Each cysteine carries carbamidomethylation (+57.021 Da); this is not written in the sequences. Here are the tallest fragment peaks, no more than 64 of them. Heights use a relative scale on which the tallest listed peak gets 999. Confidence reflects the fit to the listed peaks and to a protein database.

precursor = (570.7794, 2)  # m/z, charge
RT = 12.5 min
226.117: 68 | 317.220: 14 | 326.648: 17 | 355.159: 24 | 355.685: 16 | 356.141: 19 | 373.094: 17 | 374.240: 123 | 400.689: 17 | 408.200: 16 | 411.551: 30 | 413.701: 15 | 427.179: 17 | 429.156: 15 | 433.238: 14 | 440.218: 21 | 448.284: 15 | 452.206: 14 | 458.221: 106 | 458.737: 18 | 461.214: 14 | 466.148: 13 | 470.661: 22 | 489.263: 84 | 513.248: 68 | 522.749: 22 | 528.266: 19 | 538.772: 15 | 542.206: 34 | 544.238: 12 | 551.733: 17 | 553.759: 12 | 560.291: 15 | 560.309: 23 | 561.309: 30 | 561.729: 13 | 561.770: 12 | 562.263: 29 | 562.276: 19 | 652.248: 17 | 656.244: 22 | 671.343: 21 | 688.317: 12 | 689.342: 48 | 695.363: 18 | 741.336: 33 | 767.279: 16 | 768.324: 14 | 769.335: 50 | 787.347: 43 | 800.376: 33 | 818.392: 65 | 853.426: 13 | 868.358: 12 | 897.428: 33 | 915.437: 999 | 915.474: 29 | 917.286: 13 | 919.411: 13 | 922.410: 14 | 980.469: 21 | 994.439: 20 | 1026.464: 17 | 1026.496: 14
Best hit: PQPEEADGGLK, probability 99%
Molecular formula: C48H77N13O19
Theoretical neutral mass: 1139.5459 Da
Precursor mass error: -1.4 ppm
Backbone bonds with an ion: 8 of 10
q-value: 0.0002
Protein match: F-actin-capping protein subunit alpha-1 (CAPZA1, P52907)
Residues whose order the peaks leave open: P1-Q2, G9-L10
Peak identities:
226.117: 68 <b2+> | 317.220: 14 <y3+> | 326.648: 17 <none> | 355.159: 24 <internal QPE> | 355.685: 16 <none> | 356.141: 19 <internal PEE> | 373.094: 17 <none> | 374.240: 123 <y4+> | 400.689: 17 <y8-H2O++> | 408.200: 16 <none> | 411.551: 30 <none> | 413.701: 15 <none> | 427.179: 17 <internal PEEA> | 429.156: 15 <none> | 433.238: 14 <none> | 440.218: 21 <none> | 448.284: 15 <none> | 452.206: 14 <b4+> | 458.221: 106 <y9++> | 458.737: 18 <none> | 461.214: 14 <none> | 466.148: 13 <none> | 470.661: 22 <none> | 489.263: 84 <y5+> | 513.248: 68 <y10-H2O++> | 522.749: 22 <none> | 528.266: 19 <none> | 538.772: 15 <none> | 542.206: 34 <internal PEEAD> | 544.238: 12 <none> | 551.733: 17 <none> | 553.759: 12 <none> | 560.291: 15 <none> | 560.309: 23 <y6+> | 561.309: 30 <none> | 561.729: 13 <none> | 561.770: 12 <precursor-H2O++> | 562.263: 29 <precursor-NH3++> | 562.276: 19 <none> | 652.248: 17 <none> | 656.244: 22 <none> | 671.343: 21 <y7-H2O+> | 688.317: 12 <none> | 689.342: 48 <y7+> | 695.363: 18 <none> | 741.336: 33 <none> | 767.279: 16 <none> | 768.324: 14 <none> | 769.335: 50 <none> | 787.347: 43 <none> | 800.376: 33 <y8-H2O+> | 818.392: 65 <y8+> | 853.426: 13 <none> | 868.358: 12 <none> | 897.428: 33 <y9-H2O+> | 915.437: 999 <y9+> | 915.474: 29 <none> | 917.286: 13 <none> | 919.411: 13 <none> | 922.410: 14 <none> | 980.469: 21 <none> | 994.439: 20 <b10+> | 1026.464: 17 <y10-NH3+> | 1026.496: 14 <none>

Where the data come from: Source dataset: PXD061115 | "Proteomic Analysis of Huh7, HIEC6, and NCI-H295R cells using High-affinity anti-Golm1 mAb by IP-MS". Source organism: Homo sapiens. Recorded for this sample: strain: NCI-H295R; treatment: control IgG pull-down; extract: immunoprecipitation. The protease used was trypsin. These spectra were measured on Bruker Daltonics timsTOF series.